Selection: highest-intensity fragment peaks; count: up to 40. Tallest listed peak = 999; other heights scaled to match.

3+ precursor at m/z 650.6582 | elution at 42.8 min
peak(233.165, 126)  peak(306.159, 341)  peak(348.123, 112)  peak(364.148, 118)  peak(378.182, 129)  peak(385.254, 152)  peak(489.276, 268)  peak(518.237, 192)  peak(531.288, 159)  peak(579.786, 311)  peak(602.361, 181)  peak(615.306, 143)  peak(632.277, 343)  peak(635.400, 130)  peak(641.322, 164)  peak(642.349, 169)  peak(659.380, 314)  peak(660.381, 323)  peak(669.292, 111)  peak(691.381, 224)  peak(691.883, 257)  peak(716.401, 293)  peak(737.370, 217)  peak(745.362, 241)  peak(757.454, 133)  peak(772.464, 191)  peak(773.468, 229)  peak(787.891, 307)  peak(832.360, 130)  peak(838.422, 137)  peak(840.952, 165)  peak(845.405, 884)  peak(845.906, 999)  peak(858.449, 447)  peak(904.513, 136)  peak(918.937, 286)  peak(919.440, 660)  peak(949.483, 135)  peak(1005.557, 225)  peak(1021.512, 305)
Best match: LFDTMIAHYLINPDMR
Probability correct: 99%
Bonds covered: 12 of 15
Observed mass: 1948.953 Da
Stretches of unproven order: M5-I6, P13-D14, M15-R16
Assigned peaks:
mz,ion
233.165,a2
306.159,y2
348.123,DTM internal
364.148,FDT internal
518.237,y4
579.786,y9 2+
615.306,y10 2+
632.277,y5
737.370,y12 2+
745.362,y6
787.891,y13 2+
845.405,y14 2+
845.906,y14 2+ iso1
858.449,y7
918.937,y15 2+
1021.512,y8

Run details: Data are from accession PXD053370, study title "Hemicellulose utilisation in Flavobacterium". The sample is from Flavobacterium sp. F52. Sample details: material: whole cells; medium: minimal A medium with glucose. Proteolysis was carried out with trypsin. Data were collected on Orbitrap Fusion.